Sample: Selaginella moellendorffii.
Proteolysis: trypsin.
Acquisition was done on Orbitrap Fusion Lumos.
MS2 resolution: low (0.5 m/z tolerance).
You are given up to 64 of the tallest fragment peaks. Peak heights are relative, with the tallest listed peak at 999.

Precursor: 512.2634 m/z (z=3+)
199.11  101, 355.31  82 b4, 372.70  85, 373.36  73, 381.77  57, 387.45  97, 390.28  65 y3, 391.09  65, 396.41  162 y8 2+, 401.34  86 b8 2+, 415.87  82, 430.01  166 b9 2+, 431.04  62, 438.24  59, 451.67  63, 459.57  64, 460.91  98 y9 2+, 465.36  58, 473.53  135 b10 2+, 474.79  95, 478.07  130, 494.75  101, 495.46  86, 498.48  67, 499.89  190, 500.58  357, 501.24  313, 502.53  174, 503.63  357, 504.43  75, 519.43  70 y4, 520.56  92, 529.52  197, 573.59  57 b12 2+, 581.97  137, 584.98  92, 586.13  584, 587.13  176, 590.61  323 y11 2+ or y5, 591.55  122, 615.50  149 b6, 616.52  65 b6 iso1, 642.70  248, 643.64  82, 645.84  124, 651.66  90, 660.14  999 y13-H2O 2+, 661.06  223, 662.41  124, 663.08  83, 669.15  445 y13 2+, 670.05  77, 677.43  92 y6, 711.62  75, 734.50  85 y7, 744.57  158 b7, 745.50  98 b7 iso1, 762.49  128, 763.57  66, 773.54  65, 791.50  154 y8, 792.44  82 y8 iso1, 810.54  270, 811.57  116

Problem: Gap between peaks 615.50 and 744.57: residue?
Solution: Gap: 129.07 | Match: glutamate (E) | Residue mass: 129.04

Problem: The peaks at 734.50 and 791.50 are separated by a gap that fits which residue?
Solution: Between the peaks lies a gap of 57.00, matching glycine (G), for which the residue mass is 57.02.

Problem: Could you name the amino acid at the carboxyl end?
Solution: K, lysine.

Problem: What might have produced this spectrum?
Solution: VVGVFLEGGSAEENK, probability 99%

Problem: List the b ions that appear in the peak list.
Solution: b4, b6, b7, b8, b9, b10 and b12.

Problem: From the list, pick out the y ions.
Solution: y3, y4, y6, y7, y8, y9 and y13.

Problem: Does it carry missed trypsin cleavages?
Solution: None present.

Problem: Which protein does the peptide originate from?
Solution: monodehydroascorbate reductase (NADH) (SELMODRAFT_145962, D8RCP5), residues 390 to 404; number of other genes with the same peptide: 1.